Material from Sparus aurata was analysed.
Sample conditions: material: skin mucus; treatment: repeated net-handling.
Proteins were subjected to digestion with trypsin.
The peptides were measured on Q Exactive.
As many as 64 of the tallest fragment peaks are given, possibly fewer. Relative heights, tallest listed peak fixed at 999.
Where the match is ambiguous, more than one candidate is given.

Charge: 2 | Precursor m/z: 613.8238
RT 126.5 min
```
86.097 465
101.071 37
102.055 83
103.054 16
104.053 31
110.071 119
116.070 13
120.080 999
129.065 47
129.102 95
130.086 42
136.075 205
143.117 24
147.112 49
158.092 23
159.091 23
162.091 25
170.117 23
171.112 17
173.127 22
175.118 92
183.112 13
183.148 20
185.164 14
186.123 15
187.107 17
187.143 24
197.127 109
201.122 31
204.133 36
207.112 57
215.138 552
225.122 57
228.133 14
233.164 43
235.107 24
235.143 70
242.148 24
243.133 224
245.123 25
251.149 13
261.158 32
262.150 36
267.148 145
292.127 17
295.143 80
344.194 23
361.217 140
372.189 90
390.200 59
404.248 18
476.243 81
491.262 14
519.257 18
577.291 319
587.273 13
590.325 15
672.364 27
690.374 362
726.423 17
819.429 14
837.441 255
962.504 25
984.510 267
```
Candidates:
  EIFFLTDVSR, confident, 99%
Chemical formula: C57H87N13O17
Precursor error: -1.0 ppm
Bonds covered: 8 of 9
Stretches of unproven order: E1-I2
Fragment matches: 120.08 immonium F; 215.14 a2; 86.10 immonium L/I; 690.37 y6; 577.29 y5; 984.51 y8; 837.44 y7; 243.13 b2; 267.15 int FF-CO; 361.22 y3; 175.12 y1; 372.19 b3-H2O; 102.06 a1; 476.24 y4; 295.14 int FF; 390.20 b3; 225.12 b2-H2O; 233.16 int IF-CO; 262.15 y2; 261.16 int IF; 672.36 y6-H2O; 245.12 y2-NH3; 344.19 y3-NH3; 158.09 y1-NH3; 519.26 b4-H2O; 187.11 int VS; 819.43 y7-H2O